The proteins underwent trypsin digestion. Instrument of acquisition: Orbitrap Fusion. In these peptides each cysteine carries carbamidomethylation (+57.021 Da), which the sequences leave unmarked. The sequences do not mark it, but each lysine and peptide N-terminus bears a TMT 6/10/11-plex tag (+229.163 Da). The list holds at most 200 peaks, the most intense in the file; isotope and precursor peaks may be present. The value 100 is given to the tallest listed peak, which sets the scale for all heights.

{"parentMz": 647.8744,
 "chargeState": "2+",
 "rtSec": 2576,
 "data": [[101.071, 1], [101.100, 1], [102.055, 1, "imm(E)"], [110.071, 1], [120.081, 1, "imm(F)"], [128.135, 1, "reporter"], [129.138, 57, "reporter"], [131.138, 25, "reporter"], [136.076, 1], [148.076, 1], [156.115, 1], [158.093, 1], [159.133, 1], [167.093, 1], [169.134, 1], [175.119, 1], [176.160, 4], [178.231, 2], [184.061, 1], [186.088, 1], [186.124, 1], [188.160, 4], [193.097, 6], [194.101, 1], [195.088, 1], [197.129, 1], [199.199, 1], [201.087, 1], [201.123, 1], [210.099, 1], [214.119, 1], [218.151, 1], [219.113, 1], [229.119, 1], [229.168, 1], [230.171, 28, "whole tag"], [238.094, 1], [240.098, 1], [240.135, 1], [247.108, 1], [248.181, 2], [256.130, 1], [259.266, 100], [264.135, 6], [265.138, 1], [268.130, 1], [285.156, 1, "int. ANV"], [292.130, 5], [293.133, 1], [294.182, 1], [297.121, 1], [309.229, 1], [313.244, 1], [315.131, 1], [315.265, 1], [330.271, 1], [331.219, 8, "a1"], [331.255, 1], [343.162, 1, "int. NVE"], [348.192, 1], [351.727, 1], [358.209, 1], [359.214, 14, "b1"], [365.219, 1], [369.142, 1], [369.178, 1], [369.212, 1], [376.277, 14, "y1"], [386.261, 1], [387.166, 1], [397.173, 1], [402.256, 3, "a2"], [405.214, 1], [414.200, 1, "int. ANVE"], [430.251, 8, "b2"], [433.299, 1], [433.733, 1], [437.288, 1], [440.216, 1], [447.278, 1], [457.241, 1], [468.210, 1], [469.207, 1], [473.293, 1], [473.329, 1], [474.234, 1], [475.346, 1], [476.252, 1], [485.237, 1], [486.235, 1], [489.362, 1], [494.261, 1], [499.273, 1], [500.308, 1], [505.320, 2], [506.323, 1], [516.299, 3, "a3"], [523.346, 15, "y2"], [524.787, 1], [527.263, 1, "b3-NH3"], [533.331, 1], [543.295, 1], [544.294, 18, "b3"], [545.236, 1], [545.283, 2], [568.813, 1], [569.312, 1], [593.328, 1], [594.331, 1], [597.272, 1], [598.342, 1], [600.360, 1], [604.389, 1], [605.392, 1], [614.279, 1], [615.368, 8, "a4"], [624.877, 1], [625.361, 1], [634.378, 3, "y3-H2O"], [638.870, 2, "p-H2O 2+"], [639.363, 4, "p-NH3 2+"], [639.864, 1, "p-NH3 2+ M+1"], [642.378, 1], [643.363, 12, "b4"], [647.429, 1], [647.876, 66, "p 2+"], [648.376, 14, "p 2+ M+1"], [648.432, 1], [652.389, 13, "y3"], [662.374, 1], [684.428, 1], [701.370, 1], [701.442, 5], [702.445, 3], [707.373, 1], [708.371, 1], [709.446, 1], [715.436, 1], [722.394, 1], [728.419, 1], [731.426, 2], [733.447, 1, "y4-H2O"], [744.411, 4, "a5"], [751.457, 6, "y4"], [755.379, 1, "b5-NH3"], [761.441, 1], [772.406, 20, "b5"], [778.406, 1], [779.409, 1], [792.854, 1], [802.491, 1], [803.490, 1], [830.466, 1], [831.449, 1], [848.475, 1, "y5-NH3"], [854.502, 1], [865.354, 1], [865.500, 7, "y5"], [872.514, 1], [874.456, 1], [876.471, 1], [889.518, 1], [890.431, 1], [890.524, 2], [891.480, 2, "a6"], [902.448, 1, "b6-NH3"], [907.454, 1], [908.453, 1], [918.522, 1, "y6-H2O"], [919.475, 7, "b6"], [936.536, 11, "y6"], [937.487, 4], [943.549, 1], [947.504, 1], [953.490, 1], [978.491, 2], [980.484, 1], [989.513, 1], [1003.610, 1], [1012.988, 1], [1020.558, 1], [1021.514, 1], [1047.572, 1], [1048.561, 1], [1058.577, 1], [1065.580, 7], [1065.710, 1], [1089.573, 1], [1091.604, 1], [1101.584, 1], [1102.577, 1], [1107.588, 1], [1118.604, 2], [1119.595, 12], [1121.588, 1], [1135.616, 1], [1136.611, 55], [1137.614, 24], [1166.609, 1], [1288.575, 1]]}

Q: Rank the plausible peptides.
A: EANVEFK
Certainty: 0.99